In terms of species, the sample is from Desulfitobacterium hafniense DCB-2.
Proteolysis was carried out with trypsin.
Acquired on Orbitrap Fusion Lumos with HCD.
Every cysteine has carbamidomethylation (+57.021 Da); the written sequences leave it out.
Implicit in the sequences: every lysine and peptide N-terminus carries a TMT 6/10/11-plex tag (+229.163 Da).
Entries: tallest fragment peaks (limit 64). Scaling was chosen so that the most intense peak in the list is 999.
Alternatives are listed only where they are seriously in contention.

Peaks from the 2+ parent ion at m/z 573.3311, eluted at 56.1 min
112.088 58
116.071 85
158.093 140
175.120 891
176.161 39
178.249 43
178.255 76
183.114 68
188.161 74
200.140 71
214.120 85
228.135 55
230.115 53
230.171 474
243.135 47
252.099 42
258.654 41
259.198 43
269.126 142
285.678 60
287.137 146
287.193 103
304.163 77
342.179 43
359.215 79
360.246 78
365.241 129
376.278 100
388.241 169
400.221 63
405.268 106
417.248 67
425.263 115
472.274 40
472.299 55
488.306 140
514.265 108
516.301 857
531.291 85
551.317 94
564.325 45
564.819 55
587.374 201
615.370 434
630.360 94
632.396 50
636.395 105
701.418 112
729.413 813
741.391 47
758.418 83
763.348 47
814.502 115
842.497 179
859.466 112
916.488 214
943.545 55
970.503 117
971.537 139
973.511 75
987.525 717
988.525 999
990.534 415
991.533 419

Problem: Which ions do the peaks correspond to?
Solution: 175.120 (y1+); 304.163 (y2+); 417.248 (y3+); 531.291 (y4+); 630.360 (y5+); 758.418 (y6+); 859.466 (y7+); 287.193 (b1+); 388.241 (b2+); 516.301 (b3+); 615.370 (b4+); 729.413 (b5+); 842.497 (b6+); 971.537 (b7+); 158.093 (y1-NH3+); 287.137 (y2-NH3+); 400.221 (y3-NH3+); 514.265 (y4-NH3+); 741.391 (y6-NH3+); 259.198 (a1+); 360.246 (a2+); 488.306 (a3+); 587.374 (a4+); 701.418 (a5+); 814.502 (a6+); 943.545 (a7+); 564.325 (p-H2O++); 564.819 (p-NH3++); 200.140 (int QV-CO); 214.120 (int VN); 228.135 (int QV); 230.115 (int TQ); 243.135 (int LE); 342.179 (int QVN); 112.088 (R-NH3 immonium); 230.171 (intact tag)

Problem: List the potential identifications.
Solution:
1) GTQVNLER (high)

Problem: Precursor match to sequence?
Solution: Against the calculated m/z of 573.3274, the error is +6.4 ppm.